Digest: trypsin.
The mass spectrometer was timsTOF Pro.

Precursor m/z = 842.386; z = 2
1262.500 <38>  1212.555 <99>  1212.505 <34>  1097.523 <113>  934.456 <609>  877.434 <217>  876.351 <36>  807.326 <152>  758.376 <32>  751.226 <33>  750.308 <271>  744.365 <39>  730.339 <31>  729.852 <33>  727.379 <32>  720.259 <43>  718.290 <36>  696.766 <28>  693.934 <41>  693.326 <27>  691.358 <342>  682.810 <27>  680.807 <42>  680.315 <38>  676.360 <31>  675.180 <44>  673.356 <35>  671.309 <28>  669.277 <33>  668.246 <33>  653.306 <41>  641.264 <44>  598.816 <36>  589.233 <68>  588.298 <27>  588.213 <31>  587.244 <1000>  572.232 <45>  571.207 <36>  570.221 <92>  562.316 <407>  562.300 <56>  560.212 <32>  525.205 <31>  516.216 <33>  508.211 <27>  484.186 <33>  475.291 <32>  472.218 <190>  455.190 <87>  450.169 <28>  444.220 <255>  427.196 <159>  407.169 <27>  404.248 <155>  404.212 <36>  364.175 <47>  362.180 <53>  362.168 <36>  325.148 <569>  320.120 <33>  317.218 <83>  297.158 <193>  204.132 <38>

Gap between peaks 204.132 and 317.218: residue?
Difference 113.086, in line with leucine or isoleucine (L/I) (residue mass 113.084).

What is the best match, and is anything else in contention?
(pyro)-QNVFDYGWESASLGK, 0.99

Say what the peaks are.
* 204.132 = y(2)
* 297.158 = a(3)
* 317.218 = y(3)
* 325.148 = b(3)
* 362.168 = internal VFD
* 404.248 = y(4)
* 407.169 = internal YGW
* 444.220 = a(4)
* 455.190 = b(4)-NH3
* 472.218 = b(4)
* 475.291 = y(5)
* 562.316 = y(6)
* 570.221 = b(5)-NH3
* 587.244 = b(5)
* 671.309 = y(12)-H2O^2+
* 673.356 = y(7)-H2O
* 680.315 = y(12)^2+
* 691.358 = y(7)
* 729.852 = y(13)^2+
* 750.308 = b(6)
* 807.326 = b(7)
* 877.434 = y(8)
* 934.456 = y(9)
* 1097.523 = y(10)
* 1212.555 = y(11)
* 1262.500 = b(11)-H2O

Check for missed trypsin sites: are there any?
Missed sites: 0.

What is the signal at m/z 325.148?
Assignment for m/z 325.148: b(3), i.e. the first 3 residues (QNV), charge 1+.